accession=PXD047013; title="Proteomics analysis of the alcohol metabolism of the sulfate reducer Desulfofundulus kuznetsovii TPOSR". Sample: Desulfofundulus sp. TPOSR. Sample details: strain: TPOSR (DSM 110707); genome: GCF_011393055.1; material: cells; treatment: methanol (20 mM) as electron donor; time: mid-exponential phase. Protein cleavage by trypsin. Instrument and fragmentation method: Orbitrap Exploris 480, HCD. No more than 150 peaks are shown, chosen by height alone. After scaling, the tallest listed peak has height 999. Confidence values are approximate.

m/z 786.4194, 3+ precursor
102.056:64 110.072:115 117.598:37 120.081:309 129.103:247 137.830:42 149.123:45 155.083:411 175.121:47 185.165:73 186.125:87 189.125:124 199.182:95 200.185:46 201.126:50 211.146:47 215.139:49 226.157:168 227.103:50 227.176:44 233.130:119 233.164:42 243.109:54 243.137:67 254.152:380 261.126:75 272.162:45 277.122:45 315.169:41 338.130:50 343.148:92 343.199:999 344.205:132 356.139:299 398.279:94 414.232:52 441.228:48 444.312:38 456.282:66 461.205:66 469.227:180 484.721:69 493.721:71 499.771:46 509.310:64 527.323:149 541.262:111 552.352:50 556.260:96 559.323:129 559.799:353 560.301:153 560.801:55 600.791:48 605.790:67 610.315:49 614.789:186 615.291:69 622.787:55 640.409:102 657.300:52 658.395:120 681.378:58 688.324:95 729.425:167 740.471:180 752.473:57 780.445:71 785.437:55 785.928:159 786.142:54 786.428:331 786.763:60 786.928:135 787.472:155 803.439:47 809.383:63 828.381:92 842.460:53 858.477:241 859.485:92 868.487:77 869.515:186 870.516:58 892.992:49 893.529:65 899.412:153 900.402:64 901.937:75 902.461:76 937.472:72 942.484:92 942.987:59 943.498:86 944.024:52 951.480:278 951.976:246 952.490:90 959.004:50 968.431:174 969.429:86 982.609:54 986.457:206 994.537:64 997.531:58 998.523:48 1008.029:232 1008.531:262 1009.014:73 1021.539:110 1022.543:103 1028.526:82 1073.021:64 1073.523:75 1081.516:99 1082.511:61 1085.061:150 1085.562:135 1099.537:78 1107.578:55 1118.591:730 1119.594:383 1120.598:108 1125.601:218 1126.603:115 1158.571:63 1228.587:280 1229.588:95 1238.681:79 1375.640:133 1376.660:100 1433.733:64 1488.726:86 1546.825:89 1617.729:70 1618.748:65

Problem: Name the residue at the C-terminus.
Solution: A = alanine.

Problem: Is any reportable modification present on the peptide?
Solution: The answer is no.

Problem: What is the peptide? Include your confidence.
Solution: MSHISTGGGASLEFLEGKVLPGVA
Confidence: firm
Competing matches: none

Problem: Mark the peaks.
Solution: 102.056 [imm(E)]; 110.072 [imm(H)]; 120.081 [imm(F)]; 155.083 [internal-PG]; 186.125 [internal-GK]; 189.125 [y2]; 201.126 [internal-IS]; 211.146 [internal-LP]; 215.139 [internal-LE-CO]; 243.109 [internal-GGGA]; 243.137 [internal-LE]; 254.152 [internal-PGV]; 272.162 [internal-ASL]; 277.122 [internal-EF]; 315.169 [internal-EGK]; 338.130 [b3-H2O]; 343.199 [y4]; 344.205 [y4 iso1]; 356.139 [b3]; 398.279 [internal-GKVL]; 441.228 [a4]; 456.282 [y5]; 469.227 [b4]; 484.721 [b11-H2O 2+]; 493.721 [b11 2+]; 541.262 [b12-H2O 2+]; 556.260 [b5]; 605.790 [b13-H2O 2+]; 614.789 [b13 2+]; 615.291 [b13 2+ iso1]; 657.300 [b6]; 688.324 [b14 2+]; 740.471 [y8]; 809.383 [b16 2+]; 828.381 [b9]; 842.460 [y18-NH3 2+]; 869.515 [y9]; 870.516 [y9 iso1]; 892.992 [y19-NH3 2+]; 899.412 [b10]; 901.937 [b18 2+]; 942.484 [b19-H2O 2+]; 942.987 [b19-H2O 2+ iso1]; 951.480 [b19 2+]; 951.976 [b19 2+ iso1]; 968.431 [b11-H2O]; 969.429 [b11-H2O iso1]; 982.609 [y10]; 986.457 [b11]; 1008.029 [b20 2+]; 1008.531 [b20 2+ iso1]; 1081.516 [b12-H2O]; 1082.511 [b12-H2O iso1]; 1085.061 [b22 2+]; 1085.562 [b22 2+ iso1]; 1099.537 [b12]; 1125.601 [b23-H2O 2+]; 1228.587 [b13]; 1229.588 [b13 iso1]; 1375.640 [b14]; 1488.726 [b15]

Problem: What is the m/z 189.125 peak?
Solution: At m/z 189.125 the ion is y2, which denotes the last 2 residues (VA), charge 1+.